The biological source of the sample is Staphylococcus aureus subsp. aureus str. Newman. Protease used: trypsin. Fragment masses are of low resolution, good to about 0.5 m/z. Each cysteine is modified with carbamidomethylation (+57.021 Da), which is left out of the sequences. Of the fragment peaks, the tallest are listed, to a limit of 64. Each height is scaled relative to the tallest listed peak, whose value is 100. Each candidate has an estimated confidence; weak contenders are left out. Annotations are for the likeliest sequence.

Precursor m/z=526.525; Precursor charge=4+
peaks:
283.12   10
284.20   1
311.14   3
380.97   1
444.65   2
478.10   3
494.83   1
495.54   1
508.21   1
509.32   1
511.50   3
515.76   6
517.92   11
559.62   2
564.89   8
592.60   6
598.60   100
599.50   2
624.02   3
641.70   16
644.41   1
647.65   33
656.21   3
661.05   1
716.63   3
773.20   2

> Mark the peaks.
716.63 is y12(2+), 478.10 is y12(3+), 773.20 is y13(2+) +L, 515.76 is y13(3+), 564.89 is y14(3+) +F, 598.60 is y15(3+) +T, 647.65 is y16(3+) +F, 311.14 is b2 +YF, 283.12 is a2, 641.70 is y16-H2O(3+) or y16-NH3(3+)

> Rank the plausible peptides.
YFTFLGKEEIDRLEQSK (confidence 99%)

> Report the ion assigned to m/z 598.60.
Assignment for m/z 598.60: y15(3+), i.e. the last 15 residues (TFLGKEEIDRLEQSK), charge 3+.

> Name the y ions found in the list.
y12, y13, y14, y15 and y16.

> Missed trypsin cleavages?
The number of missed sites is 2: after K7 and R12.

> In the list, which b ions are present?
b2.